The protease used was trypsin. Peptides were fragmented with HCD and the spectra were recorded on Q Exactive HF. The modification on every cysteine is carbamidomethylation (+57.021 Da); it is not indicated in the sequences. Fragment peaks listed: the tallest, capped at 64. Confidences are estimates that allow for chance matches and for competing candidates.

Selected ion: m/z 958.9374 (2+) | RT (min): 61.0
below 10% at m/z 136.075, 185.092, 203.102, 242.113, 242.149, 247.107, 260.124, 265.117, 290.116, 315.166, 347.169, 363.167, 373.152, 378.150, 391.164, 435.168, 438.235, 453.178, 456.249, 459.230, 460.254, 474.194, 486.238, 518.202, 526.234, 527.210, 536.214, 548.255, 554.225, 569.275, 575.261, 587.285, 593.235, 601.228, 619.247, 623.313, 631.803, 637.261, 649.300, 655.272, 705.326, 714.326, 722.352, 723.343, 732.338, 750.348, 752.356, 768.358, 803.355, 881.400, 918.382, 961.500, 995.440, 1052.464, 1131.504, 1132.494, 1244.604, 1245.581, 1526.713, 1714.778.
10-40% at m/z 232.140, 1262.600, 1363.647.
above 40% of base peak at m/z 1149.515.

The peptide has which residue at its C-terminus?
Arginine [R].

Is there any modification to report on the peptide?
No.

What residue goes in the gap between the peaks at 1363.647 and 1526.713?
Gap 163.066: tyrosine (Y), residue mass 163.063.

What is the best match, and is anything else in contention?
TTGMYTLPGNEEYIDGR
Confidence in the match: 0.99
Alternatives: none in contention

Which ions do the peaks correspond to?
136.075 → imm Y
185.092 → b2-H2O
203.102 → b2
232.140 → y2
242.113 → b3-H2O
247.107 → int YT-H2O
260.124 → b3
265.117 → int YT
290.116 → int TGM
347.169 → y3
363.167 → a4
373.152 → b4-H2O
391.164 → b4
453.178 → int TGMY
460.254 → y4
526.234 → a5
527.210 → int PGNEE
536.214 → b5-H2O
554.225 → b5
575.261 → y10²⁺
623.313 → y5
631.803 → y11²⁺
637.261 → b6-H2O
655.272 → b6
750.348 → b7-H2O
752.356 → y6
768.358 → b7
881.400 → y7
995.440 → y8
1052.464 → y9
1131.504 → y10-H2O
1132.494 → y10-NH3
1149.515 → y10
1245.581 → y11-NH3
1262.600 → y11
1363.647 → y12
1526.713 → y13
1714.778 → y15